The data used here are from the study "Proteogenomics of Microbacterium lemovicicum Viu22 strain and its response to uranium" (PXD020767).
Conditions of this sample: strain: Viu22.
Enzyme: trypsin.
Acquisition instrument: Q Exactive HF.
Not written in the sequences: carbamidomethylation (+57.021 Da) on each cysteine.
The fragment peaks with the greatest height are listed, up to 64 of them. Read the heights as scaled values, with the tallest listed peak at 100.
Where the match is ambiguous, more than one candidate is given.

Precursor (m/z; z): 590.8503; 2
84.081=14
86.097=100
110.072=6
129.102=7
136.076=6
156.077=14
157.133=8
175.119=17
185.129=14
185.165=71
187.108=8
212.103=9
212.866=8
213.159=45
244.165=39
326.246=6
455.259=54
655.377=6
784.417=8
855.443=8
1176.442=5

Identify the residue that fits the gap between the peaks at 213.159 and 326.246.
Gap 113.087: leucine or isoleucine (L/I), residue mass 113.084.

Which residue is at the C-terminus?
K, lysine.

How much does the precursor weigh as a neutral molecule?
The value is 1179.686 Da, the product of (m/z − 1.00728) and 2.

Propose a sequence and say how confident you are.
1. LVLAESIPNPK (0.99)

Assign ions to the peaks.
84.08 (K-NH3 immonium); 86.10 (L/I immonium); 129.10 (y1-H2O); 157.13 (internal LA-CO); 185.13 (internal LA); 185.17 (a2); 212.10 (internal PN); 213.16 (b2); 244.17 (y2); 326.25 (b3); 455.26 (y4); 655.38 (y6); 784.42 (y7)